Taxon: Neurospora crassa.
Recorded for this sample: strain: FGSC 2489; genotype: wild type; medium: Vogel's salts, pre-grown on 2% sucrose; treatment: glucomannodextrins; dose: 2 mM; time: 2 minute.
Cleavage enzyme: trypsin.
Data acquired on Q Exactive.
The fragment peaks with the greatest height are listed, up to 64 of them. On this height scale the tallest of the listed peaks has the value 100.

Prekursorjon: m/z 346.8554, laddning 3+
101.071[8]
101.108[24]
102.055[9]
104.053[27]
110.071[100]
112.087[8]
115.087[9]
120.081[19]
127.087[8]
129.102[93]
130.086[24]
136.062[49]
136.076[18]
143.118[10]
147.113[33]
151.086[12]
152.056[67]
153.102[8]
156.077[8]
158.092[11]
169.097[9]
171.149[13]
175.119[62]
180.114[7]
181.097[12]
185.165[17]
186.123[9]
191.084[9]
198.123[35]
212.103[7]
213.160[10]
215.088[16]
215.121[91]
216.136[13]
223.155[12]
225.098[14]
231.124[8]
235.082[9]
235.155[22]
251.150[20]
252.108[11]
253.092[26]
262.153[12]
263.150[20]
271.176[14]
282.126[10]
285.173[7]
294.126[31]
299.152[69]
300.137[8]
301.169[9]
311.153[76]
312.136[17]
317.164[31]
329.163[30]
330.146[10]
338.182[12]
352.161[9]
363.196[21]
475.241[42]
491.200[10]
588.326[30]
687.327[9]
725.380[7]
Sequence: VVDHLHYR [secure, 99%]
Mods: none
Molecular formula: C47H71N15O12
Precursor error: +3.6 ppm
Intensity explained: 23%
Protein: Oligoribonuclease (NCU16377, V5IQX0)
Taxon: Neurospora crassa
Observed mass: 1037.544 Da
Stretches of unproven order: V1-D3
Ion assignments:
* 110.071 = imm H
* 112.087 = imm R-NH3
* 136.076 = imm Y
* 158.092 = y1-NH3
* 171.149 = a2
* 175.119 = y1
* 338.182 = y2
* 352.161 = internal-VDH
* 363.196 = y5^2
* 475.241 = y3
* 588.326 = y4
* 725.380 = y5